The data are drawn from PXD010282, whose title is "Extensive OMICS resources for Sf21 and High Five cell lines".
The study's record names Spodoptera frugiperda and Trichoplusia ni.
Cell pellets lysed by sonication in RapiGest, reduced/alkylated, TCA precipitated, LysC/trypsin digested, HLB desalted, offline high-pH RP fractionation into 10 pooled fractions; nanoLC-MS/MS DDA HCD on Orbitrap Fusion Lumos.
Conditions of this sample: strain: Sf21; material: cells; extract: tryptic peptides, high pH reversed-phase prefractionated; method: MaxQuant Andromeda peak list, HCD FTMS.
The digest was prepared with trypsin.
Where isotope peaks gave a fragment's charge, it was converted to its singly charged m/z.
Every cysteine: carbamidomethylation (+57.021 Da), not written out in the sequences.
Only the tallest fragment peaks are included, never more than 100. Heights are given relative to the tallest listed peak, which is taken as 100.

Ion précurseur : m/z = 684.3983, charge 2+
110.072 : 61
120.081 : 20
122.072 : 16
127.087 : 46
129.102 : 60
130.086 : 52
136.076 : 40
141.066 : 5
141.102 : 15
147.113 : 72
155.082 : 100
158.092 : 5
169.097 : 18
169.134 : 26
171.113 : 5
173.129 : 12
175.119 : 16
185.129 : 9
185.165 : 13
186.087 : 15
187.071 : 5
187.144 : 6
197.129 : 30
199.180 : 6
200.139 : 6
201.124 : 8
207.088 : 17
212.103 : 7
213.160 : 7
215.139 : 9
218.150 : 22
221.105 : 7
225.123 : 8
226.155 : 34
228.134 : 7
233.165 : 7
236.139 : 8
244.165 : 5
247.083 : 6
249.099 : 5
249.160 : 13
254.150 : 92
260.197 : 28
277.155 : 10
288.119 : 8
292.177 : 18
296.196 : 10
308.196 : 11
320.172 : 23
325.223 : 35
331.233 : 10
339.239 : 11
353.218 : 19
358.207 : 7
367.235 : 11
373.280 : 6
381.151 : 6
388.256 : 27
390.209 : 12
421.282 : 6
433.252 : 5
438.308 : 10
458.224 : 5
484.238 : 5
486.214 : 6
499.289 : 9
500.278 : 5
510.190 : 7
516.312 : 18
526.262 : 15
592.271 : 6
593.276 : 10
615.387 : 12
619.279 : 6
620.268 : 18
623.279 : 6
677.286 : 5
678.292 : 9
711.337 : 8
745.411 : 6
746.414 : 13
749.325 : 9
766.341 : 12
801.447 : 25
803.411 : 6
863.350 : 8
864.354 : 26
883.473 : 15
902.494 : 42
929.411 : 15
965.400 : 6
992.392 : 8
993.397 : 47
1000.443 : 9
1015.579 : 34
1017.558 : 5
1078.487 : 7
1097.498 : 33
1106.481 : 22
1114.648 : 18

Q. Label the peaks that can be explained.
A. 147.113 is y1; 218.150 is y2; 331.233 is y3; 388.256 is y4; 516.312 is y5; 615.387 is y6; 801.447 is y8; 902.494 is y9; 1015.579 is y10; 1114.648 is y11; 155.082 is b2; 254.150 is b3; 353.218 is b4; 129.102 is y1-H2O; 130.086 is y1-NH3; 200.139 is y2-H2O; 201.124 is y2-NH3; 499.289 is y5-NH3; 236.139 is b3-H2O; 127.087 is a2; 226.155 is a3; 325.223 is a4; 288.119 is int TGE; 296.196 is int PVV

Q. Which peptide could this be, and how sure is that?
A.
* GPVVLTGEVQGLAK (prob. 0.99)

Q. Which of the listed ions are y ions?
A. y1, y2, y3, y4, y5, y6, y8, y9, y10 and y11.

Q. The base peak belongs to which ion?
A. The peak at m/z 155.082 comes from b2, that is, the first 2 residues (GP), charge 1+.

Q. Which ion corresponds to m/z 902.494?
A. What appears at m/z 902.494 is y9, namely the last 9 residues (TGEVQGLAK), charge 1+.

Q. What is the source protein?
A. Superoxide dismutase [Cu-Zn] (LOC118276181, A0A9E8G712, Spodoptera frugiperda), residues 26 to 39; it is shared, with other genes numbering 1.